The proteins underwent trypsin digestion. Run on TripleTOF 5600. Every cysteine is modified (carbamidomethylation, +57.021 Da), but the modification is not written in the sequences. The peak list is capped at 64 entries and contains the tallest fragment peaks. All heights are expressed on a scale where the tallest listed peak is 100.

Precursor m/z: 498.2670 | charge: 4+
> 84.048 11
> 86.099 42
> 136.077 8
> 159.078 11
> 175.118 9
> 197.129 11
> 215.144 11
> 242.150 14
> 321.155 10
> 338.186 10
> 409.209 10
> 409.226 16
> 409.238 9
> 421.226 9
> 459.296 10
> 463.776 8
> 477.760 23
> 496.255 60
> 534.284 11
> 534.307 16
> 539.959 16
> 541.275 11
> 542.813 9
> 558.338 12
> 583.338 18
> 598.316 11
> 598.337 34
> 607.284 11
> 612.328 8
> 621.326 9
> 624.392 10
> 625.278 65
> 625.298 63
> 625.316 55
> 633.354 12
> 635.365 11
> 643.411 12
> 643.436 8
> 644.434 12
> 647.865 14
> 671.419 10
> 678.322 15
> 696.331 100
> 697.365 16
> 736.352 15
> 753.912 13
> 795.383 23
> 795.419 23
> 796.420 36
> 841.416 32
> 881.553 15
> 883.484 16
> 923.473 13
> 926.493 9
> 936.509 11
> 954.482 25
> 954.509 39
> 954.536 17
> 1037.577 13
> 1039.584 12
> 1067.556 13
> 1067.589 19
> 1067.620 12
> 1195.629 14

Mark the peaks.
175.12 [y1 +R] | 338.19 [y2 +Y] | 409.23 [y3 +A] | 496.26 [y4 +S] | 625.30 [y5 +E] | 696.33 [y6 +A] | 795.42 [y7 +V] | 923.47 [y8 +Q] | 159.08 [b2 +AS] | 841.42 [b9] | 954.51 [b10 +L] | 477.76 [b10++] | 1067.59 [b11 +L] | 534.31 [b11++] | 1195.63 [b12 +Q] | 598.32 [b12++] | 647.87 [b13++ +V] | 321.16 [y2-NH3] | 607.28 [y5-H2O] | 678.32 [y6-H2O] | 936.51 [b10-H2O] | 197.13 [PV internal] | 242.15 [LQ internal] | 86.10 [immonium L/I] | 136.08 [immonium Y]

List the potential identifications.
ASGDSARPVLLQVAESAYR
Confidence: high, 99%

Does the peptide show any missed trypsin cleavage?
No missed sites.

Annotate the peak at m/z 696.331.
m/z 696.331 = y6; the last 6 residues (AESAYR), charge 1+.

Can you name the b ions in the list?
b2, b9, b10, b11, b12 and b13.